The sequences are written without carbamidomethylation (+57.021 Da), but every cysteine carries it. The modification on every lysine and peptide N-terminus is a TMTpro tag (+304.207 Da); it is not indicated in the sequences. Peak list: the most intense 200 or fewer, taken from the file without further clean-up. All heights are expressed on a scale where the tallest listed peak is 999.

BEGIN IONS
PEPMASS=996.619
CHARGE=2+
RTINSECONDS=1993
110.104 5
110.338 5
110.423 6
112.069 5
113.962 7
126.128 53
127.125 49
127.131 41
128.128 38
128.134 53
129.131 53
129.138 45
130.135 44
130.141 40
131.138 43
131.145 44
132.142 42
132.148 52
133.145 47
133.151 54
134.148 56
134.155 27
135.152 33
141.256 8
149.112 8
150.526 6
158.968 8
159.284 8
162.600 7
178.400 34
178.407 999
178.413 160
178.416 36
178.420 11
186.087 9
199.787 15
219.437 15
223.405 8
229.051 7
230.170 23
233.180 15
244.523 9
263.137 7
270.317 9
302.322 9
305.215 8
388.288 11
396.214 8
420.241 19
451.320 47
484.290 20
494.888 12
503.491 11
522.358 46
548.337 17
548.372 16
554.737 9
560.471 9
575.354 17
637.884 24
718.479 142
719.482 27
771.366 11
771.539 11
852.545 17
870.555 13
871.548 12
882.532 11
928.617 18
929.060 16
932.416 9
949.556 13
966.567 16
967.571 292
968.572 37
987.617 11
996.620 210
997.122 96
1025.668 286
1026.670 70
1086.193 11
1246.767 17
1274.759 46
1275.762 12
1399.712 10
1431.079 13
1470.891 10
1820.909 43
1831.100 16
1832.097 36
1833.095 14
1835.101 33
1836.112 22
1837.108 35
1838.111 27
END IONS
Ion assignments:
m/z 451.320: y1
m/z 522.358: y2
m/z 718.479: y4
m/z 928.617: y6
m/z 1025.668: y7
m/z 420.241: b1
m/z 852.545: b2
m/z 967.571: b3
m/z 1274.759: b6
m/z 637.884: b6^2
m/z 1470.891: b8
m/z 949.556: b3-H2O
m/z 1246.767: a6
m/z 987.617: precursor-H2O^2
m/z 996.620: precursor^2
m/z 575.354: internal PPIPVA
m/z 305.215: cleaved tag
m/z 126.128: reporter ion
m/z 127.125: reporter ion
m/z 127.131: reporter ion
m/z 128.128: reporter ion
m/z 128.134: reporter ion
m/z 129.131: reporter ion
m/z 129.138: reporter ion
m/z 130.135: reporter ion
m/z 130.141: reporter ion
m/z 131.138: reporter ion
m/z 131.145: reporter ion
m/z 132.142: reporter ion
m/z 132.148: reporter ion
m/z 133.145: reporter ion
m/z 133.151: reporter ion
m/z 134.148: reporter ion
m/z 134.155: reporter ion
m/z 135.152: reporter ion
m/z 719.482: y4 M+1
m/z 968.572: b3 M+1
m/z 997.122: precursor^2 M+1
m/z 1026.670: y7 M+1
m/z 1275.762: b6 M+1
Peptide call: DKDPPIPVAK, 99%
Modified residues: only the fixed ones | Chemical formula: C73[13C]21H157N15[15N]6O24 | Explained intensity: 54% | Backbone bonds with an ion: 7 of 9 | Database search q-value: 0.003 | Protein match: Protein disulfide-isomerase A4 (PDIA4, P13667) | Protein positions: 110-119 | Species: Homo sapiens | Neutral mass: 1991.223 Da

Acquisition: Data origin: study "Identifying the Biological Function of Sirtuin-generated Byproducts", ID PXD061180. Sample species: Homo sapiens. The study asks whether O-acetyl-ADP-ribose, a byproduct of sirtuin deacetylation, and related metabolites bind proteins. HCT116 cell lysates were treated with water or each metabolite, heated over a temperature gradient, and the soluble proteome was quantified in one TMTpro multiplex using a proteome integral solubility (PISA) assay. The runs are basic reversed-phase fractions of that single multiplex. The sample: strain: HCT116; material: cell lysate; extract: soluble fraction after 48-58 °C heat gradient; multiplexed treatments: water control, O-acetyl-ADP-ribose, ADP-ribose, nicotinamide, NAD, AMP (1 mM each). The proteins were cleaved with trypsin. The measurements used Orbitrap Fusion Lumos as the mass spectrometer and HCD for fragmentation.